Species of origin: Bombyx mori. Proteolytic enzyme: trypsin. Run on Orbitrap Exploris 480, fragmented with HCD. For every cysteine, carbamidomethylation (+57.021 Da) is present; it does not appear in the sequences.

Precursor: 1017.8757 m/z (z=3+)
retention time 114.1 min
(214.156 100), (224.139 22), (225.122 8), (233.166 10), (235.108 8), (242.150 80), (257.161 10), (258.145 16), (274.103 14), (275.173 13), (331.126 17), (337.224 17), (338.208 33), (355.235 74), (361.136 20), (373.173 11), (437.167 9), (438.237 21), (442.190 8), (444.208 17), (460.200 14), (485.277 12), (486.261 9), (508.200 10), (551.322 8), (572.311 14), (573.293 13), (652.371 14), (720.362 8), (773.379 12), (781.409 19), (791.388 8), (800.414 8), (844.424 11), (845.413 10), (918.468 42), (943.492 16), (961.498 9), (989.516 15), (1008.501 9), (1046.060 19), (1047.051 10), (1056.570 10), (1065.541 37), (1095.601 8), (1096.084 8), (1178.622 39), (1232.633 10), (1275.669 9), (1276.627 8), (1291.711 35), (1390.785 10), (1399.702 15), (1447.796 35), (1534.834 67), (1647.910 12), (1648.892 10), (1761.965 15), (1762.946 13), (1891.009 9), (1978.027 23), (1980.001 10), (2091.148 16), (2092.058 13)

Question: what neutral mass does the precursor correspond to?
3050.605 Da [(m/z − 1.00728) × 3].

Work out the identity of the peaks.
275.173 is y2+; 438.237 is y3+; 551.322 is y4+; 652.371 is y5+; 781.409 is y6+; 918.468 is y7+; 1065.541 is y8+; 1178.622 is y9+; 1291.711 is y10+; 1390.785 is y11+; 1447.796 is y12+; 1534.834 is y13+; 1647.910 is y14+; 1761.965 is y15+; 1891.009 is y16+; 1978.027 is y17+; 989.516 is y17++; 2091.148 is y18+; 1046.060 is y18++; 1095.601 is y19++; 1275.669 is y23++; 242.150 is b2+; 355.235 is b3+; 791.388 is b7+; 961.498 is b9+; 257.161 is y2-H2O+; 258.145 is y2-NH3+; 224.139 is b2-H2O+; 225.122 is b2-NH3+; 337.224 is b3-H2O+; 338.208 is b3-NH3+; 485.277 is b4-NH3+; 572.311 is b5-NH3+; 773.379 is b7-H2O+; 844.424 is b8-H2O+; 845.413 is b8-NH3+; 943.492 is b9-H2O+; 1056.570 is b10-H2O+; 214.156 is a2+; 235.108 is internal FS; 274.103 is internal SDA; 331.126 is internal SEN; 361.136 is internal SSDA; 373.173 is internal SDAV; 437.167 is internal FSSD; 444.208 is internal LSEN

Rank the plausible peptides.
QLLFSSDAVLSENISGVILFHETLYQK (prob. 0.99)

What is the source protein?
Fructose-bisphosphate aldolase (778467, A0A8R2DMD5), residues 89 to 115; number of other genes with the same peptide: 1.

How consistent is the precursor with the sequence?
Error in ppm: +2.9 (calculated m/z 1017.8728).

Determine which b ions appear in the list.
b2, b3, b7 and b9.